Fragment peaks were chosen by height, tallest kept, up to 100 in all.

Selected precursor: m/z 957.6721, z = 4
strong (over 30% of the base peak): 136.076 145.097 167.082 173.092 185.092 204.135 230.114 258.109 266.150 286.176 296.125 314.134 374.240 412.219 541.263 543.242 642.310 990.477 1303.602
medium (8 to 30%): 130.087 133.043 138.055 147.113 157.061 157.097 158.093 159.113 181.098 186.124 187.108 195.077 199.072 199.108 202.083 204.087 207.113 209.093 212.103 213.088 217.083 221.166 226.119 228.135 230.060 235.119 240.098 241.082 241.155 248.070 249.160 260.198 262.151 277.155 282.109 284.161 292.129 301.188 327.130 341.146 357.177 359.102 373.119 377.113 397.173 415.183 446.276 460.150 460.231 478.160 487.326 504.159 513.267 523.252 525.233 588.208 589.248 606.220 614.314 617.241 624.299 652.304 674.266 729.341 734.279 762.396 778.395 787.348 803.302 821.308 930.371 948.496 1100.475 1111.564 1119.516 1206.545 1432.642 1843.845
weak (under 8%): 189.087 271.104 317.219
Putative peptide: C(cam)SETQQSFSNSSPTDTQVPSVQEPSEPDC(cam)MLGIGK
Estimated confidence: high, 99%
Mods: carbamidomethylation on C1 and carbamidomethylation on C29 | Theoretical neutral mass: 3826.6608 Da | Matched intensity: 52% | Bond coverage: 18 of 34 | Protein: Plasminogen (PLG, A0A9L0SQ87) | Position in protein: 521-555 | Species: Equus caballus | Observed mass: 3826.659 Da | Residues whose order the peaks leave open: C1-S2, F8-V18, P19-Q22, P27-D28, C29-M30
What each peak is: 990.477 y9+; 1303.602 y12+; 204.135 y2+; 541.263 internal-PSVQE; 314.134 internal-PTD; 543.242 internal-PTDTQ; 412.219 internal-QVPS; 296.125 internal-PTD-H2O; 642.310 internal-PTDTQV; 266.150 internal-VPS-H2O; 374.240 y4+; 377.113 b3+; 248.070 b2+; 478.160 b4+; 359.102 b3-H2O+; 778.395 y7+; 606.220 b5+; 147.113 y1+; 617.241 internal-PDC(cam)ML; 284.161 internal-VPS; 674.266 internal-PDC(cam)MLG; 803.302 b7-H2O+; 228.135 internal-GIG; 487.326 y5+; 734.279 b6+; 187.108 y2-NH3+; 460.150 b4-H2O+; 415.183 internal-PTDT; 130.087 y1-NH3+; 373.119 internal-PDC(cam); 1843.845 y17+; 1206.545 y11+; 588.208 b5-H2O+; 133.043 a1+; 1119.516 y10+; 186.124 y2-H2O+; 821.308 b7+; 230.060 b2-H2O+; 504.159 internal-PDC(cam)M; 1432.642 y13+; 357.177 internal-VQE; 652.304 y12++; 159.113 y3++; 317.219 y3+

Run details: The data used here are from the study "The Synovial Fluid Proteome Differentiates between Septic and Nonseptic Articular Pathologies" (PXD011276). Sample from Equus caballus. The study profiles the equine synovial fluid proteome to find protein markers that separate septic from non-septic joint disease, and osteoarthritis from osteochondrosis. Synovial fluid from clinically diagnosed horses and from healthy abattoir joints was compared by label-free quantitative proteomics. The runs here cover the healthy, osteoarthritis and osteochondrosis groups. Synovial fluid treated with hyaluronidase, low-abundance proteins enriched with ProteoMiner beads, on-bead trypsin digestion with RapiGest; nano-LC C18 2 h gradient, Q Exactive HF positive DDA top12 HCD; Progenesis QI label-free quantification. Sample conditions: material: synovial fluid; health: osteochondrosis; extract: ProteoMiner low-abundance protein enrichment, on-bead tryptic digest. Peptides were generated by digestion with trypsin.